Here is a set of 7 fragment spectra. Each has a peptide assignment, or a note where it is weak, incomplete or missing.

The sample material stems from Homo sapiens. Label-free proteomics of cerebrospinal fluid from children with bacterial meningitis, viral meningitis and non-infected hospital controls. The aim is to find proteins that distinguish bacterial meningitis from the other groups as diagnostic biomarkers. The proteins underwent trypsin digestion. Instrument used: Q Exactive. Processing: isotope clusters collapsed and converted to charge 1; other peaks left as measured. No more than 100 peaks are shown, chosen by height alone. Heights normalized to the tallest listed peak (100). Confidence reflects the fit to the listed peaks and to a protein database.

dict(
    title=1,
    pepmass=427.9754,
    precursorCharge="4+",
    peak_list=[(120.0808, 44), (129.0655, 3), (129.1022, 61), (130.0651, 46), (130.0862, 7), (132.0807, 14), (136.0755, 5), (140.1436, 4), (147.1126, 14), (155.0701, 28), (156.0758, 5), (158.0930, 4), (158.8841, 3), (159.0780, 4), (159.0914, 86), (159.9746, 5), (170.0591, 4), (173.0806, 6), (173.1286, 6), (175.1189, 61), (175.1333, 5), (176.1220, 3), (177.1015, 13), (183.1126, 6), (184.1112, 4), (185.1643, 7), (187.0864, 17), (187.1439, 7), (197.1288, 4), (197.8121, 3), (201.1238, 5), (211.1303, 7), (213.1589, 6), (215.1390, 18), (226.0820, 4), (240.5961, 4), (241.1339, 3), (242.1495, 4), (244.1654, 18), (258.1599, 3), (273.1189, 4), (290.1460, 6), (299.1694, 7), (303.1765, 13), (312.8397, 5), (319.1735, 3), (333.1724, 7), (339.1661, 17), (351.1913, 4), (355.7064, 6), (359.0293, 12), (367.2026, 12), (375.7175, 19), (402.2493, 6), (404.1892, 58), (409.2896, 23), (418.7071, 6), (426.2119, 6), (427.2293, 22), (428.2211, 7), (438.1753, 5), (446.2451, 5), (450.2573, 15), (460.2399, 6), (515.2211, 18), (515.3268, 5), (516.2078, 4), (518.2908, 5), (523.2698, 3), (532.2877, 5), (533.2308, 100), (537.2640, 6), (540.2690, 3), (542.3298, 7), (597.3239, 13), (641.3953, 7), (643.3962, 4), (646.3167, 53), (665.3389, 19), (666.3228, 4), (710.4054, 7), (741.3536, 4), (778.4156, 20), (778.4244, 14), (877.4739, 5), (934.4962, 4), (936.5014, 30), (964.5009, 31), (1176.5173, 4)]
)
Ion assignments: 175.1189: y1+; 290.1460: y2+; 404.1892: y3+; 533.2308: y4+; 646.3167: y5+; 741.3536: y12++; 665.3389: b6+; 333.1724: b6++; 778.4244: b7+; 964.5009: b8+; 532.2877: b9++; 158.0930: y1-NH3+; 273.1189: y2-NH3+; 515.2211: y4-H2O+; 516.2078: y4-NH3+; 936.5014: a8+; 185.1643: int VL-CO; 213.1589: int VL; 242.1495: int QI; 299.1694: int GQI; 438.1753: int HN[+0.9840]GQ; 159.0914: imm. W; 176.1220: y1+ isotope
Possible identities: {"VKHN[+0.9840]GQIWVLENDR": "80%", "VKHNGQ[+0.9840]IWVLENDR": "10%"}
These differ only in where the modification sits.
Protein's organism: Homo sapiens

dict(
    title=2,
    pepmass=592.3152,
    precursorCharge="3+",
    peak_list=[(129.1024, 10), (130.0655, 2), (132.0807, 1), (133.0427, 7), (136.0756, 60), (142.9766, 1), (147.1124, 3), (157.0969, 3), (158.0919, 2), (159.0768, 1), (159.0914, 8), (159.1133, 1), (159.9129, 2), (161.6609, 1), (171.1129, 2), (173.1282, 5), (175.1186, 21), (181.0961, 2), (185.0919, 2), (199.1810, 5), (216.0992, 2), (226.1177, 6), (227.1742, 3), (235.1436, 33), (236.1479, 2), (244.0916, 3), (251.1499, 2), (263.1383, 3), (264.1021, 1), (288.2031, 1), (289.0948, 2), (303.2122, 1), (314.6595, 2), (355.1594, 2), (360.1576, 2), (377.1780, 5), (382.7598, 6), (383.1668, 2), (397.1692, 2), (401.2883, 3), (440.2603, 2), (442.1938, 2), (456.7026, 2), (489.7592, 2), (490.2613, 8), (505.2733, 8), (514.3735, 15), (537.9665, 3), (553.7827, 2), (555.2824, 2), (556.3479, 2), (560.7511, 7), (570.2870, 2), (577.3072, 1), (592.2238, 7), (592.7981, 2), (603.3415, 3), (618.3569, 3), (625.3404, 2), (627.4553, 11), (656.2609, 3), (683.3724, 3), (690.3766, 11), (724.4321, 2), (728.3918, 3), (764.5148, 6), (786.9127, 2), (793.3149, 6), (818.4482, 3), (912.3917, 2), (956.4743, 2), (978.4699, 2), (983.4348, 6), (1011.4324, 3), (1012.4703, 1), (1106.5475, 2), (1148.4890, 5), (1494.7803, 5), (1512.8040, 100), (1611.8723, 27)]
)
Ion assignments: 175.1186: y1+; 288.2031: y2+; 401.2883: y3+; 514.3735: y4+; 627.4553: y5+; 764.5148: y6+; 382.7598: y6++; 728.3918: y12++; 1512.8040: y13+; 1611.8723: y14+; 537.9665: y14+++; 263.1383: b2+; 377.1780: b4+; 656.2609: b6+; 793.3149: b7+; 397.1692: b7++; 1011.4324: b9+; 1148.4890: b10+; 158.0919: y1-NH3+; 1494.7803: y13-H2O+; 235.1436: a2+; 983.4348: a9+; 129.1024: int VG-CO; 157.0969: int VG; 199.1810: int LL-CO; 227.1742: int LL; 251.1499: int HL; 136.0756: imm. Y; 236.1479: a2+ isotope
Possible identities: {"YVGGQEHFAHLLILR + a sodium ion in place of a proton (+21.982 Da) (site open)": "90%"}
Protein's organism: Homo sapiens

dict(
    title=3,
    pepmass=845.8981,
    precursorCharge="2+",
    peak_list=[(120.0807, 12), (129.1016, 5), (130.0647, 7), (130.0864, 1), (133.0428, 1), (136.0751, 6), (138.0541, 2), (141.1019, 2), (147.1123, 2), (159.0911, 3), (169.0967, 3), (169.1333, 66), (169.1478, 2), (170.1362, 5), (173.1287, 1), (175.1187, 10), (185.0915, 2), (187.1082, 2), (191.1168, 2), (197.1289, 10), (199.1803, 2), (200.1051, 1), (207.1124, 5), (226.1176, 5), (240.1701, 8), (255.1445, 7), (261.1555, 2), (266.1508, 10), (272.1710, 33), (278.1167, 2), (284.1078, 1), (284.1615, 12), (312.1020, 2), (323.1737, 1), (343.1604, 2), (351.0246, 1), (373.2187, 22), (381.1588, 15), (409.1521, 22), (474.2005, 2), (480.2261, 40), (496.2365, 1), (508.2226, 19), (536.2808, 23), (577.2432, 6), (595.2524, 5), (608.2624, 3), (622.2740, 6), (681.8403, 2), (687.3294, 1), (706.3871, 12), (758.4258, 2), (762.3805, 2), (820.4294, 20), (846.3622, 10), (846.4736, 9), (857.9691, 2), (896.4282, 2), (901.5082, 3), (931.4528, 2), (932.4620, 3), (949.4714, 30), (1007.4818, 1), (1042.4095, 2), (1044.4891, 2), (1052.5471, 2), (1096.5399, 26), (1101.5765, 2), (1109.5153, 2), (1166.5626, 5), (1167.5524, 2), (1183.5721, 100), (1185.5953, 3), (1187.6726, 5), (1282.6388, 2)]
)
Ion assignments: 175.1187: y1+; 272.1710: y2+; 373.2187: y3+; 536.2808: y4+; 706.3871: y6+; 820.4294: y7+; 949.4714: y8+; 1096.5399: y9+; 1183.5721: y10+; 1282.6388: y11+; 312.1020: b3+; 409.1521: b4+; 508.2226: b5+; 595.2524: b6+; 255.1445: y2-NH3+; 931.4528: y8-H2O+; 681.8403: y12-NH3++; 577.2432: b6-H2O+; 284.1078: a3+; 381.1588: a4+; 480.2261: a5+; 141.1019: int PA-CO; 169.0967: int PA; 169.1333: int PV-CO; 187.1082: int VS; 197.1289: int PV; 266.1508: int PAP; 284.1615: int PVS; 120.0807: imm. F; 136.0751: imm. Y; 170.1362: int PV-CO isotope
Possible identities: {"C[+39.9949]PAPVSFENGIYTPR": "70%"}

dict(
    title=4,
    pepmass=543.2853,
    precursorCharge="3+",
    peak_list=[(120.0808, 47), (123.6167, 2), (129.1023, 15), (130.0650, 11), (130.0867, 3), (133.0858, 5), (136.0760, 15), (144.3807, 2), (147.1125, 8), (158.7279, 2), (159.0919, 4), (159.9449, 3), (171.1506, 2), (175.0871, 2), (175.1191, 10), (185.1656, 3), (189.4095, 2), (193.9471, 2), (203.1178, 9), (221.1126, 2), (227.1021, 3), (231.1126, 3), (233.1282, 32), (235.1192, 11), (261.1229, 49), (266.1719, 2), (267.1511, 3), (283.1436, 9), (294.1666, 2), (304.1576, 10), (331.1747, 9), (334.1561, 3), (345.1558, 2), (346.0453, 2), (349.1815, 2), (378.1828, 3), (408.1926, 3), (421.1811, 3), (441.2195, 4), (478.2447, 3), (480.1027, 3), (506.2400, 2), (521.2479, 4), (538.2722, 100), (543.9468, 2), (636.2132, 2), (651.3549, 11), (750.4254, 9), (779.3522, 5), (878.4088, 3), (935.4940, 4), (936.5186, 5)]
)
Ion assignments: 175.1191: y1+; 304.1576: y2+; 441.2195: y3+; 221.1126: y3++; 538.2722: y4+; 651.3549: y5+; 750.4254: y6+; 936.5186: y8+; 506.2400: b5+; 779.3522: b7+; 878.4088: b8+; 521.2479: y4-NH3+; 261.1229: y4-NH3++; 478.2447: a5+; 203.1178: int T[-18.0106]F-CO; 231.1126: int T[-18.0106]F; 235.1192: int PH; 334.1561: int FW; 378.1828: int T[-18.0106]FF; 120.0808: imm. F; 159.0919: imm. W
Possible identities: {"AGT[-18.0106]FFWSVVIPHER": "80%"}

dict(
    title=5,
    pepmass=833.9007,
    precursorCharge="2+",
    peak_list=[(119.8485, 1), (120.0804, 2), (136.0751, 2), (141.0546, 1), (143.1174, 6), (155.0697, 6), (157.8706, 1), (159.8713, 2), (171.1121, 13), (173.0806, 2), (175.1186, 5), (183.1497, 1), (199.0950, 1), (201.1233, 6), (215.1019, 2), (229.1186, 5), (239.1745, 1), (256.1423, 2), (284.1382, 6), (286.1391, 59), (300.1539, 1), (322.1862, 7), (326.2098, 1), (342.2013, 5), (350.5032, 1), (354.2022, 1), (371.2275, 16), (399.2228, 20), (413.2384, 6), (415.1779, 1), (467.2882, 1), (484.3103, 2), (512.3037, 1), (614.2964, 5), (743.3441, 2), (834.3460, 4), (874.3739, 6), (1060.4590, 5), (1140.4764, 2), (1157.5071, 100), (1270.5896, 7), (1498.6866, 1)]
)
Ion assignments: 175.1186: y1+; 322.1862: y2+; 614.2964: y4+; 743.3441: y5+; 874.3739: y6+; 1060.4590: y8+; 201.1233: b2+; 120.0804: imm. F; 136.0751: imm. Y
Possible identities: {"VTRLHEGMEYT[+27.9949]FR": "40%"}

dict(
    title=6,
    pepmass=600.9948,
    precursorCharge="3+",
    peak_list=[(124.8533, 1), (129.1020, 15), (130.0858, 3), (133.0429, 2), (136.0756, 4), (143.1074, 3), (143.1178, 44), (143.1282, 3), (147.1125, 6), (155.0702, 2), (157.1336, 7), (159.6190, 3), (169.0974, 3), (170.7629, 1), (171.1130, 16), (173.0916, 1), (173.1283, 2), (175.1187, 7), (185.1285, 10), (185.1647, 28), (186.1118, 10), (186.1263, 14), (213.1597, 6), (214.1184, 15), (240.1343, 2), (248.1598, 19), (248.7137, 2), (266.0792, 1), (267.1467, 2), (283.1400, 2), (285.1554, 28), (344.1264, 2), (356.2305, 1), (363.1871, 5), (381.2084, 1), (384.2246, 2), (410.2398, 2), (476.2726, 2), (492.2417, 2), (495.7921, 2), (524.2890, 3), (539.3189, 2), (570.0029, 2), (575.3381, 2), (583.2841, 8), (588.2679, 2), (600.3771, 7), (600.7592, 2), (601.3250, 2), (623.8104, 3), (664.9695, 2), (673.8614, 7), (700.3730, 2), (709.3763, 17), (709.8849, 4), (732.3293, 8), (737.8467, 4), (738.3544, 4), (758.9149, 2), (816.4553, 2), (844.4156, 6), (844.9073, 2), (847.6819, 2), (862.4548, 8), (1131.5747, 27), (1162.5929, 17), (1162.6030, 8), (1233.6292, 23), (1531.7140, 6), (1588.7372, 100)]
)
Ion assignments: 147.1125: y1+; 248.1598: y2+; 363.1871: y3+; 476.2726: y4+; 575.3381: y5+; 381.2084: y7++; 862.4548: y8+; 524.2890: y10++; 1162.5929: y11+; 1233.6292: y12+; 673.8614: y13++; 709.3763: y14++; 758.9149: y15++; 171.1130: b2+; 285.1554: b3+; 384.2246: b4+; 129.1020: y1-H2O+; 130.0858: y1-NH3+; 173.0916: y3-H2O++; 700.3730: y14-H2O++; 267.1467: b3-H2O+; 143.1178: a2+; 356.2305: a4+
Possible identities: {"GINVALAN[+0.9840]GKTGEVLDTK": "99%"}
Formula: C77H133N21O28 | Protein's organism: Homo sapiens

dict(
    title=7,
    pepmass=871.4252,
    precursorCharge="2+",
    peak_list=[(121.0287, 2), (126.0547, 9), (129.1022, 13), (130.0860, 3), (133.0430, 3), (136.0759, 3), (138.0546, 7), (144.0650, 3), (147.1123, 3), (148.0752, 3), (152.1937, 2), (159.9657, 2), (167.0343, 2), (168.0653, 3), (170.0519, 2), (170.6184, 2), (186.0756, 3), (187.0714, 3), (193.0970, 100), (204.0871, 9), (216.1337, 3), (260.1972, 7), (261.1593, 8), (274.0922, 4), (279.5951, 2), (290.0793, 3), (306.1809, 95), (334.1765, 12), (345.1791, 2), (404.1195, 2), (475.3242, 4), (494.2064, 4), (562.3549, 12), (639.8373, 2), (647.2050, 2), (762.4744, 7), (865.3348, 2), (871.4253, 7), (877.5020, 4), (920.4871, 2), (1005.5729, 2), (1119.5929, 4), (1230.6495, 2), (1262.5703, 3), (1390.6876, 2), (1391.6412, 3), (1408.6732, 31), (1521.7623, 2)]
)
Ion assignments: 147.1123: y1+; 260.1972: y2+; 475.3242: y4+; 562.3549: y5+; 762.4744: y7+; 877.5020: y8+; 1005.5729: y9+; 1119.5929: y10+; 1408.6732: y12+; 1521.7623: y13+; 334.1765: b2+; 494.2064: b3+; 129.1022: y1-H2O+; 130.0860: y1-NH3+; 1230.6495: y11-H2O+; 1391.6412: y12-NH3+; 193.0970: a1+; 306.1809: a2+; 871.4253: precursor++; 216.1337: int SK; 290.0793: int C[+57.0215]E; 133.0430: imm. C(cam); 136.0759: imm. Y
Possible identities: {"[+57.0215]-YIC[+57.0215]ENQDSISSKLK": "85%"}
Formula: C73H120N20O27S | Protein's organism: Homo sapiens